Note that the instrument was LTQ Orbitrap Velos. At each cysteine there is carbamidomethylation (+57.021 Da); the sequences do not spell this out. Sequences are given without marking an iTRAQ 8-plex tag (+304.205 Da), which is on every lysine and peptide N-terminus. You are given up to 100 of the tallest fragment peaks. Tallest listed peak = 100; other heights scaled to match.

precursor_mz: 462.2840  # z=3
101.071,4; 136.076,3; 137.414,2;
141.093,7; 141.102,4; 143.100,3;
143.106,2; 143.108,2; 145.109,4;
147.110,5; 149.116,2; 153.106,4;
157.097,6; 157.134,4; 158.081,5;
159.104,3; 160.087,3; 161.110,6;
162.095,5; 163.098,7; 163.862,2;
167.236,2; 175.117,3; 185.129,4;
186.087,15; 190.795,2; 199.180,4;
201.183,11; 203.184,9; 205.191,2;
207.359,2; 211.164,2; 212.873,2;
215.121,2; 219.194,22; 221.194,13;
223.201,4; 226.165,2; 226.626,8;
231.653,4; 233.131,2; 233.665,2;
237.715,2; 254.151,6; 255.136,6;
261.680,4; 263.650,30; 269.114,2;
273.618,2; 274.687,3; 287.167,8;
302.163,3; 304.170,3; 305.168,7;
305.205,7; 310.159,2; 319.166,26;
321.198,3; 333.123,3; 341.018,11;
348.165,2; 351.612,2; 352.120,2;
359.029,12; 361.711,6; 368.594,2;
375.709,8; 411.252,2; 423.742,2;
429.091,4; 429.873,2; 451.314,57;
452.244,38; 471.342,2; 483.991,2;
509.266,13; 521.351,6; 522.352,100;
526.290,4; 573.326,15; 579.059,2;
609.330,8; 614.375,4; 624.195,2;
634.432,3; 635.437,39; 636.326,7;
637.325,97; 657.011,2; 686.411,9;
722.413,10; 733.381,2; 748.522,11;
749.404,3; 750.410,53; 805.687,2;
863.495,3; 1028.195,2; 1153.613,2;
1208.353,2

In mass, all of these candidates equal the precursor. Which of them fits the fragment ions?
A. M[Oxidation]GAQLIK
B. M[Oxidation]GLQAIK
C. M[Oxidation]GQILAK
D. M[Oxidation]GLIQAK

C.

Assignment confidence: confident, 99%
Marked peaks: imm Q (101.07) | int(LA-CO) (157.13) | int(LA) (185.13) | int(GQ) (186.09) | y1++ (226.17) | y2++ (261.68) | y1 (451.31) | b1 (452.24) | b2 (509.27) | y2 (522.35) | b3-CH4SO (573.33) | a3 (609.33) | y3 (635.44) | b3 (637.33) | b4-CH4SO (686.41) | a4 (722.41) | b4-NH3 (733.38) | y4 (748.52) | b4 (750.41) | b5 (863.50)